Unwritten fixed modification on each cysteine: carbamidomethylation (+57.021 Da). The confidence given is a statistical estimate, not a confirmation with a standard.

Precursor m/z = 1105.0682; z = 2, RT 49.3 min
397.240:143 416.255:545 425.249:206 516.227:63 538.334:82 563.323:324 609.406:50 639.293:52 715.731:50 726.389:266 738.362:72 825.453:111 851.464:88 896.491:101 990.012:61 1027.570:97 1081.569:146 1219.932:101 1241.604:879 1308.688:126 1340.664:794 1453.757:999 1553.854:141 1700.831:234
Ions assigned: y4 at 416.255; y5 +F at 563.323; y6 +Y at 726.389; y7 +V at 825.453; y8 +A at 896.491; y10 +NA at 1081.569; y11 +C at 1241.604; y12 +V at 1340.664; y13 +L at 1453.757; y18^2+ at 990.012; b6-H2O at 639.293; b7-H2O at 738.362; b8-H2O at 851.464
Peptide: TETPLDVLVCNAAVYFPTAK [very strong, 99%]
Elemental formula: C100H157N23O31S
Theoretical neutral mass: 2208.1137 Da
Mass error: +3.7 ppm
Intensity explained: 77%
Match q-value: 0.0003

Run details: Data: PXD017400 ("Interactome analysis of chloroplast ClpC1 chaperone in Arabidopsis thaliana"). Material from Arabidopsis thaliana was analysed. Strep-Tactin XT affinity purification, SDS-PAGE, 6 gel slices per lane, in-gel trypsin digestion, nanoLC C18 100 min gradient, Q Exactive data-dependent MS/MS. Recorded for this sample: material: rosette leaf, StrepTactin affinity eluate. The proteins underwent trypsin digestion. The mass spectrometer was Q Exactive.